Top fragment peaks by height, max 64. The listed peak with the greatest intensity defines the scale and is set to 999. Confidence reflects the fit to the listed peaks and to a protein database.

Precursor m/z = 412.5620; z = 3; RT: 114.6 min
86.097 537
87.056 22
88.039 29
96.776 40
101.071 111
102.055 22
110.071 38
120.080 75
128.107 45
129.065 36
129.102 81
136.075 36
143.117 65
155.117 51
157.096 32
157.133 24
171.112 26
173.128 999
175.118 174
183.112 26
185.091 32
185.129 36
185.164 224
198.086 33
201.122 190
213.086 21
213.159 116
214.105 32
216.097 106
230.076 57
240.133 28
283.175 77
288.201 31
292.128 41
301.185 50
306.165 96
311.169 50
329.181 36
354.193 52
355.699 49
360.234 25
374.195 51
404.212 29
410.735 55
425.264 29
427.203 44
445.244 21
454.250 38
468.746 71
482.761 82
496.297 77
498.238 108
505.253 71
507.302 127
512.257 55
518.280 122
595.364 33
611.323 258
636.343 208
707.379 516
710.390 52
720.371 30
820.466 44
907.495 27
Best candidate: TVAGSIAEFK(cam)R
Confidence: fairly high
Other contenders: none
PTMs: carbamidomethylation on K10
Intensity explained: 65%
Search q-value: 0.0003
Observed mass: 1234.664 Da
Peaks accounted for: 86.097: Imm-L/I | 101.071: AG-CO internal | 102.055: Imm-E | 120.080: Imm-F | 129.065: AG internal | 143.117: VA-CO internal | 157.133: IA-CO internal | 171.112: VA internal | 173.128: a2 | 175.118: y1 | 183.112: b2-H2O | 185.129: IA internal | 198.086: AGS-H2O internal | 201.122: b2 | 216.097: AGS internal | 301.185: a4 | 311.169: b4-H2O | 329.181: b4 | 354.193: y5++ | 360.234: y2 | 410.735: y6++ | 445.244: y7-H2O++ | 454.250: y7++ | 482.761: y8++ | 507.302: y3 | 518.280: y9++ | 636.343: y4 | 707.379: y5 | 820.466: y6 | 907.495: y7

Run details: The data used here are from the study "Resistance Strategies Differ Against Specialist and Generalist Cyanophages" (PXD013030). Conditions of this sample: organism: Synechococcus; treatment: cyanophage infection. The digest was prepared with trypsin. These are HCD spectra acquired on Q Exactive.